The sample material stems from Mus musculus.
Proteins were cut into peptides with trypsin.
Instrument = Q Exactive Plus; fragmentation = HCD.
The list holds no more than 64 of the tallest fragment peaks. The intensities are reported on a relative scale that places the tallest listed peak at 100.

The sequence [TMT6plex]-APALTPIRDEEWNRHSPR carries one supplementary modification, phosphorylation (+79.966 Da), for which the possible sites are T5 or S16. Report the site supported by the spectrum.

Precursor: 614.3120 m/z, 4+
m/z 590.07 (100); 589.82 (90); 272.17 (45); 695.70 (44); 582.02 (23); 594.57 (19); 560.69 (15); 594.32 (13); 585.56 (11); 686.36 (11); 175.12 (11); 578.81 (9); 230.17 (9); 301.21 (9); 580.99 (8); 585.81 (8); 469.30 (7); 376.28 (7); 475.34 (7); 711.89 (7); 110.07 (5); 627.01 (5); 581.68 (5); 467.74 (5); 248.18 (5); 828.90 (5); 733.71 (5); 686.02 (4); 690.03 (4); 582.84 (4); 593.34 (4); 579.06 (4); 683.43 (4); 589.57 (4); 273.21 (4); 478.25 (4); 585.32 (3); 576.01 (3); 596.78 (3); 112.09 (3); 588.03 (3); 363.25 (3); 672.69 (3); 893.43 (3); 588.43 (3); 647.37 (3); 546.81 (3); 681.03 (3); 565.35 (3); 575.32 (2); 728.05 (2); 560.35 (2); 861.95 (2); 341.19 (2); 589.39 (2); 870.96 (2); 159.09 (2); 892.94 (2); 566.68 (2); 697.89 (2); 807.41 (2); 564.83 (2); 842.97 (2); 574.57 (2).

It is S16, and not T5, that fits b14+++ at 627.01, b5+ at 683.43 and b11++ at 711.89. The residue carrying it is S16: [TMT6plex]-APALTPIRDEEWNRHS[Phospho]PR.

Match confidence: confident, 99%
Fragment ions: 175.12 y1+, 272.17 y2+, 301.21 b1+, 469.30 b3+, 683.43 b5+, 647.37 b10++, 711.89 b11++, 627.01 b14+++, 672.69 b15+++, 341.19 y3-H3PO4+, 467.74 y7-H3PO4++, 596.78 y9-H3PO4++, 273.21 a1+, 589.82 prec-H3PO4++++, 110.07 Imm-H, 112.09 Imm-R-NH3, 159.09 Imm-W, 230.17 intact tag, 590.07 prec-H3PO4++++ 13C